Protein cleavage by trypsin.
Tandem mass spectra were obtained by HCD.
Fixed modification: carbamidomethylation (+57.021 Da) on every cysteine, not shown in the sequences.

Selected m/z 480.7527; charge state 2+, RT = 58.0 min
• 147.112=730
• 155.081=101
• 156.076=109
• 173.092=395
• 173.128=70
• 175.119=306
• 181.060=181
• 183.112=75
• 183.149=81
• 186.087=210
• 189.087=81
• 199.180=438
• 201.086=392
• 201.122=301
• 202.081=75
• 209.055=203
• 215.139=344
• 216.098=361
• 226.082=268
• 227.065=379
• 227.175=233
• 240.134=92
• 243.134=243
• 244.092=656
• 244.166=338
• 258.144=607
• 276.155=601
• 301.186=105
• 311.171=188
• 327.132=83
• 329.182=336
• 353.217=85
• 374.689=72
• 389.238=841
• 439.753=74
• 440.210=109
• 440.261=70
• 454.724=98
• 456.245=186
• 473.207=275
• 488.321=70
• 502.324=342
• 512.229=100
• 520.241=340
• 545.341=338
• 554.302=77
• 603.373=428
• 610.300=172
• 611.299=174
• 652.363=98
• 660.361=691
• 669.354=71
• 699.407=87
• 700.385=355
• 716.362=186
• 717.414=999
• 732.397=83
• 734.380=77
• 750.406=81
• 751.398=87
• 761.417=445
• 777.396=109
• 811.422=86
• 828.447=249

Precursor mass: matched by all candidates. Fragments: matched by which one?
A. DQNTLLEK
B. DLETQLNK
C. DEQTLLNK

A

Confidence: near certain, 99%
Peak identities: 147.11 (y1) | 276.16 (y2) | 389.24 (y3) | 502.32 (y4) | 603.37 (y5) | 717.41 (y6) | 244.09 (b2) | 258.14 (y2-H2O) | 699.41 (y6-H2O) | 700.39 (y6-NH3) | 828.45 (y7-NH3) | 226.08 (b2-H2O) | 227.07 (b2-NH3) | 216.10 (a2) | 199.18 (internal LL-CO) | 215.14 (internal TL) | 227.18 (internal LL) | 243.13 (internal LE) | 311.17 (internal NTL-H2O) | 329.18 (internal NTL)